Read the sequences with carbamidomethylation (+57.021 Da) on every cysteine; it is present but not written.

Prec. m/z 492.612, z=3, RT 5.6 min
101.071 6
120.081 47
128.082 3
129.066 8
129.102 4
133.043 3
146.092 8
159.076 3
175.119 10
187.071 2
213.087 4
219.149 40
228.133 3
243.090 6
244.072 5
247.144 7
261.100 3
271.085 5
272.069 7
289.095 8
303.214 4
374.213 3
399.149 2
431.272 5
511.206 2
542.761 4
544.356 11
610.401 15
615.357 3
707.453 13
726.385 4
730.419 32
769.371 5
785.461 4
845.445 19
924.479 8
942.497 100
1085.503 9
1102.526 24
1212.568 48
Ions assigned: 175.119: y1, 610.401: y5, 707.453: y6, 187.071: b2, 769.371: b7, 159.076: a2
Proposed peptide: GEEDKPLPPIKPR
Conf.: very likely, 90%
Could also be: n/a
Theoretical neutral mass: 1474.8144 Da; Share of listed intensity explained: 10%; Cleavages seen: 4 of 12; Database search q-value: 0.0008; Measured neutral mass: 1474.814 Da; Order taken from the database: G1-E2, E3-L7, P9-P12

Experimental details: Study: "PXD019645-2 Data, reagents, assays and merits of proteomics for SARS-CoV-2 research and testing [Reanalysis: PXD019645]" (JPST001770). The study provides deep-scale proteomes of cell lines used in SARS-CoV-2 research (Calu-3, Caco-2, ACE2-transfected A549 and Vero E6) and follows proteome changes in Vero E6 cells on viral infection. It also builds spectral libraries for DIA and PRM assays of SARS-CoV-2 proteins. Digested with trypsin. Source instrument: Orbitrap Fusion Lumos.